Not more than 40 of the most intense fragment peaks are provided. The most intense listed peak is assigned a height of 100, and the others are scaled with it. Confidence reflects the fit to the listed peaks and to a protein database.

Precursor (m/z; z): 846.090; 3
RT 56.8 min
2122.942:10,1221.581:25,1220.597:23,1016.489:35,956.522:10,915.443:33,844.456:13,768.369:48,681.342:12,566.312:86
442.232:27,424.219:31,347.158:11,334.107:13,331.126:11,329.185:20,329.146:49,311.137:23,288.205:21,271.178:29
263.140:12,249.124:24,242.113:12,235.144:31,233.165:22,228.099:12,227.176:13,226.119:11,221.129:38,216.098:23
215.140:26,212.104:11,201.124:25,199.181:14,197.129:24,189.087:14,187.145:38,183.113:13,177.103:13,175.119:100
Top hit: STGTIIWDSQLLGFTFSDMFIR at M+1, probability 0.60; else STGTIIWDSQ(+0.98)LLGFTFSDMFIR, probability 0.30
A deamidated peptide is hard to tell from a heavier isotope of the unmodified one.
Neutral mass: 2535.248 Da (M+1 peak)
Marked peaks (first sequence): 175.119 [y1]; 288.205 [y2]; 566.312 [y4]; 681.342 [y5]; 768.369 [y6]; 915.443 [y7]; 1016.489 [y8]; 1220.597 [y10]; 189.087 [b2]; 347.158 [b4]; 271.178 [y2-NH3]; 228.099 [b3-H2O]; 329.146 [b4-H2O]; 442.232 [b5-H2O]; 187.145 [int TI-CO]; 197.129 [int TI-H2O]; 199.181 [int II-CO]; 215.140 [int TI]; 216.098 [int SQ]; 221.129 [int FT-CO]; 227.176 [int II]; 249.124 [int FT]; 329.185 [int SQL]; 331.126 [int DSQ]; 334.107 [int SDM]

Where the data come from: The sample was taken from Homo sapiens. Sample conditions: material: urinary exosomes. The protein sample was treated with trypsin for digestion. Spectra were acquired by HCD fragmentation.